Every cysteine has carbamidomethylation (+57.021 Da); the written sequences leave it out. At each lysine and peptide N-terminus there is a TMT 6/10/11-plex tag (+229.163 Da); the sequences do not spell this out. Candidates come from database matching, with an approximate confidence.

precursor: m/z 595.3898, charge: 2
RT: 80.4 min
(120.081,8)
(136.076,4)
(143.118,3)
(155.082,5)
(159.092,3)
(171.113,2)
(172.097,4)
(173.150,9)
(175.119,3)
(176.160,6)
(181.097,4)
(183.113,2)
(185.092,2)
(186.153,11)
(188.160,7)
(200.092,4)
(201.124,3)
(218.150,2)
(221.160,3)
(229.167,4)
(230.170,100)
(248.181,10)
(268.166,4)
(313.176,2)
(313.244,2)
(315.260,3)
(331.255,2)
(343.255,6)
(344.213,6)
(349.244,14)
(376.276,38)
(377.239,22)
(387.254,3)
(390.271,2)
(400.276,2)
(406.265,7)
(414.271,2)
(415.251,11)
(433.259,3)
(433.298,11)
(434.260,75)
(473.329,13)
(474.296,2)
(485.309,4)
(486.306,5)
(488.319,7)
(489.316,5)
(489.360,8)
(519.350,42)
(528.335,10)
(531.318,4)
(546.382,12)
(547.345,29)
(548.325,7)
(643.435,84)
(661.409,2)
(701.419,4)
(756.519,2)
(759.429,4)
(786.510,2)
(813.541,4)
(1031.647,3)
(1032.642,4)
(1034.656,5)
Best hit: FGIPGLK
ID confidence: near certain
Next best: none close
Modifications: only the fixed ones; Molecular formula: C52[13C]8H98N10[15N]2O12; Precursor error: +1.2 ppm; Share of listed intensity explained: 69%; Bond coverage: 6 of 6; Taxon: Mus musculus; Order taken from the database: none
Ion assignments: y1 at 376.276 | y2 at 489.360 | y3 at 546.382 | y4 at 643.435 | y5 at 756.519 | y6 at 813.541 | b1 at 377.239 | b2 at 434.260 | b3 at 547.345 | b5 at 701.419 | a1 at 349.244 | a2 at 406.265 | a3 at 519.350 | int(GI-CO) at 143.118 | int(PG) at 155.082 | int(GI) at 171.113 | int(GIP) at 268.166 | imm F at 120.081 | whole tag at 230.170

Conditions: The origin of the sample is Mus musculus. Conditions of this sample: material: liver. Protease used: trypsin. Tandem mass spectra were obtained on Q Exactive HF.